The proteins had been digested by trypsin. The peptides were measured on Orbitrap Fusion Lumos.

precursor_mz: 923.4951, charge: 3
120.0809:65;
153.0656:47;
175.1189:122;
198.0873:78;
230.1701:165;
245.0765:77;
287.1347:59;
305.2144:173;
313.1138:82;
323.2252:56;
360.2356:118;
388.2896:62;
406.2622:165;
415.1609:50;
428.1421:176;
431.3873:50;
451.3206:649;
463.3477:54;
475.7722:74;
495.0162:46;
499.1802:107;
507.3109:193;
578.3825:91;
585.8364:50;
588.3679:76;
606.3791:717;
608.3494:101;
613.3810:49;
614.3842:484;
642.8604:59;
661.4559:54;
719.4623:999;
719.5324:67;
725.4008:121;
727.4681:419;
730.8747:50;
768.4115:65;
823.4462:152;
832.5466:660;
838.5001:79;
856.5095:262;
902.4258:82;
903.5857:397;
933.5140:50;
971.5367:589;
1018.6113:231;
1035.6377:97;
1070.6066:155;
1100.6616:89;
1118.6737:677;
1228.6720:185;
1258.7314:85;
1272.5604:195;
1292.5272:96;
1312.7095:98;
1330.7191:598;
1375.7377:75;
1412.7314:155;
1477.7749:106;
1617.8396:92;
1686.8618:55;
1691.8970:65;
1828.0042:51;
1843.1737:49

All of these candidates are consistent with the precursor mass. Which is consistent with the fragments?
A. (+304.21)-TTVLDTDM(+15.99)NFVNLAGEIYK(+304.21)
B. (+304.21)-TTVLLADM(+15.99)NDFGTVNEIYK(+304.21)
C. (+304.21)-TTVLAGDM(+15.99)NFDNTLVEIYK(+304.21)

B - (+304.21)-TTVLLADM(+15.99)NDFGTVNEIYK(+304.21). b and y ions with a match: 8 for A, 12 for B and 8 for C.

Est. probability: 99%
What each peak is: b4 719.4623, b3 606.3791, b5 832.5466, y1 451.3206, b10-CH4SO 1330.7191, y2 614.3842, y3 727.4681, b6 903.5857, y4 856.5095, b7 1018.6113, b2 507.3109, intact tag 305.2144, b1 406.2622, a3 578.3825, y4-H2O 838.5001, b3-H2O 588.3679, immonium F 120.0809, y12-CH4SO 1686.8618, y7++ 585.8364